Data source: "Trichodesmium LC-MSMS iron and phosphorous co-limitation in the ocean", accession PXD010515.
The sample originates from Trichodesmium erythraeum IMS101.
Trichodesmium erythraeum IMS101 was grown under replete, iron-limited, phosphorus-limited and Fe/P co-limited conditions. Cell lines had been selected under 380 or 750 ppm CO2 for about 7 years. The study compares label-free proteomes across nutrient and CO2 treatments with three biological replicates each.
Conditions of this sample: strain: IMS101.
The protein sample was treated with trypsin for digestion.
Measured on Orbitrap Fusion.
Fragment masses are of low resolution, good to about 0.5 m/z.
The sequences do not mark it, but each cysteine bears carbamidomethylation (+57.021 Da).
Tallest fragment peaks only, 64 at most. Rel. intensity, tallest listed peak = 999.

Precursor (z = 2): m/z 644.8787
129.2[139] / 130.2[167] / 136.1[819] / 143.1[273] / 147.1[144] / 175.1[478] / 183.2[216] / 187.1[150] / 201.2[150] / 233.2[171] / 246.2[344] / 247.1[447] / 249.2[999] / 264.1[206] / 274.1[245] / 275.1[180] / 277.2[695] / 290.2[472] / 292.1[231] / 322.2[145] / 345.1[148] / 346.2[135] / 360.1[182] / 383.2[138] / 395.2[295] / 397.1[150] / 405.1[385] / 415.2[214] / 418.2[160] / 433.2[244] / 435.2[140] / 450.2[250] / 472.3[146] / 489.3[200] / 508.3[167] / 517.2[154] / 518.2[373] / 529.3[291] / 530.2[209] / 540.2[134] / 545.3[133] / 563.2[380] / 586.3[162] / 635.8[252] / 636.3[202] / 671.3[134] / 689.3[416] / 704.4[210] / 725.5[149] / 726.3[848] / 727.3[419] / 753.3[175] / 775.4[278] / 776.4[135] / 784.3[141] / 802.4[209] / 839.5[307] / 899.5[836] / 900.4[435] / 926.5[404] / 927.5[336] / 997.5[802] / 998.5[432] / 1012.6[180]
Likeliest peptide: YLLPLSIENVK
Certainty: almost certain
Not ruled out: none found
Molecular formula: C61H101N13O17
Protein: N-acetylglucosamine 6-phosphate deacetylase (Tery_4474, Q10WB3)
Taxon: Trichodesmium erythraeum
Order not fixed by the main ion series: S6-I7
Marked peaks: {"249.2": "a2", "899.5": "y8", "277.2": "b2", "900.4": "y8 iso1", "689.3": "y6", "563.2": "y10(2+)", "246.2": "y2", "635.8": "precursor-H2O(2+)", "450.2": "y8(2+)", "802.4": "y7", "489.3": "y4", "360.1": "y3", "1012.6": "y9", "345.1": "y6(2+)", "472.3": "y4-NH3", "147.1": "y1", "129.2": "y1-H2O"}